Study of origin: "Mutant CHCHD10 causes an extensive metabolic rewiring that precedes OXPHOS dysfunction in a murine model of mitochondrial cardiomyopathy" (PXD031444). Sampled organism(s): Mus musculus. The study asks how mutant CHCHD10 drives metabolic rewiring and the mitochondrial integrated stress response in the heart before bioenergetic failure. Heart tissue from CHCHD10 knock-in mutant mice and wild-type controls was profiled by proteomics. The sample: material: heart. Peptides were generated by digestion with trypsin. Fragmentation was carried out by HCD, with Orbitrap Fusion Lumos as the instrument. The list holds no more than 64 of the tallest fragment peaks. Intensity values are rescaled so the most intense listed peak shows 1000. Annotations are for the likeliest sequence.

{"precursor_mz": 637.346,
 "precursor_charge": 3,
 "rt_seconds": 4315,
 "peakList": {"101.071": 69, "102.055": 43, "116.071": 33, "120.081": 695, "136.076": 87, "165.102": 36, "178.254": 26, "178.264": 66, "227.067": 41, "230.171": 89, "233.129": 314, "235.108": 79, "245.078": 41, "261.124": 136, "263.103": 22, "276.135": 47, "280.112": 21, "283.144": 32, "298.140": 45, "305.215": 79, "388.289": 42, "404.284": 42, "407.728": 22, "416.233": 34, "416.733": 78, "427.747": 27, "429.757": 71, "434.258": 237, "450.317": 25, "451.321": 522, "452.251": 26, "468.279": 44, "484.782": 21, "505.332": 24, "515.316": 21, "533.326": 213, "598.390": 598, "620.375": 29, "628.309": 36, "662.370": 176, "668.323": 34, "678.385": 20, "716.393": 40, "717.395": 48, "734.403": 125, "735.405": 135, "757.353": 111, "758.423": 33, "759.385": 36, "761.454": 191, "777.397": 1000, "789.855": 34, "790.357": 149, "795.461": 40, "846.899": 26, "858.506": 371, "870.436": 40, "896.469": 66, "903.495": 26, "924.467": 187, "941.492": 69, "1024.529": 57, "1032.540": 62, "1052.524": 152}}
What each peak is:
m/z 451.321: y1+ +K(tmtpro)
m/z 598.390: y2+ +F
m/z 761.454: y3+ +Y
m/z 858.506: y4+ +P
m/z 429.757: y4++
m/z 434.258: b1+ +(tmtpro)-E
m/z 533.326: b2+ +V
m/z 662.370: b3+ +E
m/z 777.397: b4+ +D
m/z 924.467: b5+ +F
m/z 1052.524: b6+ +Q
m/z 515.316: b2-H2O+
m/z 759.385: b4-H2O+
m/z 505.332: a2+
m/z 896.469: a5+
m/z 1024.529: a6+
m/z 227.067: int(ED-H2O)
m/z 233.129: int(PY-CO)
m/z 235.108: int(DF-CO)
m/z 245.078: int(ED)
m/z 261.124: int(PY)
m/z 263.103: int(DF)
m/z 276.135: int(FQ)
m/z 101.071: Q immonium
m/z 102.055: E immonium
m/z 120.081: F immonium
m/z 136.076: Y immonium
m/z 305.215: whole tag
Proposed peptide: (tmtpro)-EVEDFQPYFK(tmtpro), very strong
Elemental formula: C78[13C]14H134N14[15N]4O25; Monoisotopic mass: 1909.0119 Da; Species: Mus musculus